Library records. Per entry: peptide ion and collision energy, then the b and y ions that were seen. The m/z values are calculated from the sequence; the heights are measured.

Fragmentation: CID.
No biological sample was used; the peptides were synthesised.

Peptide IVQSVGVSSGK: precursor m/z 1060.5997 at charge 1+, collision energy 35
341.2183 50 b3
378.1983 250 y4
428.2504 70 b4
477.2667 180 y5
527.3188 50 b5
534.2882 999 y6
584.3402 140 b6
633.3566 340 y7
683.4086 200 b7
720.3887 689 y8
770.4407 70 b8
848.4472 280 y9
857.4727 10 b9
914.4942 50 b10
947.5156 70 y10

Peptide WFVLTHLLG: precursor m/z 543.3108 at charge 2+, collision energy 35
189.1234 30 y2
302.2074 20 y3
334.1550 310 b2
433.2234 180 b3
439.2664 60 y4
449.2527 150 b7^2+
450.2711 20 y8^2+
505.7947 999 b8^2+
647.3552 20 b5
653.3981 280 y6
752.4665 659 y7
784.4141 40 b6
897.4981 210 b7
899.5349 50 y8

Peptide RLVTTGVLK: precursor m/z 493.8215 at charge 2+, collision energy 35
147.1128 100 y1
260.1969 260 y2
270.1924 10 b2
314.6925 10 b6^2+
359.2653 30 y3
364.2267 20 b7^2+
369.2609 40 b3
416.2867 40 y4
470.3085 40 b4
517.3344 20 y5
571.3562 40 b5
618.3821 40 y6
628.3777 270 b6
717.4505 30 y7
727.4461 999 b7
830.5346 60 y8
840.5302 799 b8

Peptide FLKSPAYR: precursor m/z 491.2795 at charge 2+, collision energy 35
175.1190 20 y1
261.1598 110 b2
361.2032 569 y6^2+
389.2547 90 b3
409.2194 30 y3
417.7452 100 y7^2+
476.2867 220 b4
506.2722 539 y4
593.3042 999 y5
721.3992 679 y6
807.4399 20 b7
834.4832 20 y7

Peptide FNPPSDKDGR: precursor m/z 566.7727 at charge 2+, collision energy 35
232.1404 100 y2
262.1186 50 b2
387.6907 20 y7^2+
436.2170 999 y8^2+
475.2623 40 y4
493.2385 30 y9^2+
774.3741 60 y7
871.4268 130 y8
901.4050 100 b8

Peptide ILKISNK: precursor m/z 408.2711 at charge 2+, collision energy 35
147.1128 30 y1
227.1754 240 b2
234.6808 20 b4^2+
261.1557 30 y2
278.1969 20 b5^2+
295.1870 270 y5^2+
335.2183 10 b6^2+
348.1878 160 y3
351.7291 210 y6^2+
355.2704 50 b3
461.2718 400 y4
468.3544 90 b4
555.3865 30 b5
589.3668 999 y5
669.4294 40 b6
702.4509 150 y6

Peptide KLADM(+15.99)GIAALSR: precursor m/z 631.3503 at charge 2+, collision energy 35
242.1863 80 b2
262.1510 80 y2
313.2234 80 b3
375.2350 80 y3
428.2504 719 b4
446.2722 160 y4
517.3093 360 y5
567.3028 160 y11^2+
687.4148 360 y7
745.3913 120 b7
816.4284 80 b8
834.4502 999 y8
887.4655 80 b9
949.4772 200 y9
1000.5496 80 b10
1020.5143 519 y10
1087.5817 40 b11
1133.5983 320 y11

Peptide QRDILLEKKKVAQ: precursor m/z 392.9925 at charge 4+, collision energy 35
147.0764 57 y1
234.4938 171 y6^3+
257.1426 57 b4^2+
287.1896 29 y5^2+
313.6847 86 b5^2+
315.2027 57 y8^3+
351.2371 657 y6^2+
352.8974 228 y9^3+
370.2267 57 b6^2+
375.5644 143 b9^3+
400.1939 200 b3
415.7584 114 y7^2+
434.7480 86 b7^2+
445.2769 29 y4
472.3004 999 y8^2+
474.9646 371 b12^3+
480.9681 228 y12^3+
513.2780 314 b4
528.8424 400 y9^2+
573.3719 29 y5
585.3845 86 y10^2+
626.3621 29 b5

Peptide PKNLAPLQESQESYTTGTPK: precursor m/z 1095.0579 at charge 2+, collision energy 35
402.2347 10 y4
453.2820 40 b4
503.2824 20 y5
524.3191 280 b5
604.3301 30 y6
728.3336 20 y13^2+
734.4559 40 b7
767.3934 20 y7
833.4020 30 y15^2+
854.4254 90 y8
862.5145 80 b8
868.9205 10 y16^2+
922.9549 10 b17^2+
925.4625 10 y17^2+
973.4787 50 b18^2+
982.4840 10 y18^2+
983.4680 70 y9
991.5571 90 b9
1046.5315 40 y19^2+
1078.5891 70 b10
1111.5266 30 y10
1198.5586 130 y11
1206.6477 20 b11
1327.6012 150 y12
1335.6903 60 b12
1422.7223 50 b13
1455.6598 90 y13
1568.7439 20 y14
1585.7856 40 b14
1665.7966 999 y15
1686.8334 30 b15
1736.8337 140 y16
1787.8810 30 b16
1844.9025 20 b17
1849.9178 30 y17
1945.9502 50 b18
1963.9607 30 y18

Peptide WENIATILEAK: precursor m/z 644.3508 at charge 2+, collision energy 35
218.1499 60 y2
316.1292 340 b2
347.1925 110 y3
430.1721 190 b3
460.2766 230 y4
543.2562 310 b4
573.3607 130 y5
614.2933 140 b5
674.4083 320 y6
715.3409 30 b6
745.4454 969 y7
828.4250 30 b7
858.5295 230 y8
941.5091 40 b8
972.5724 999 y9
1070.5516 50 b9
1101.6150 80 y10
1141.5887 20 b10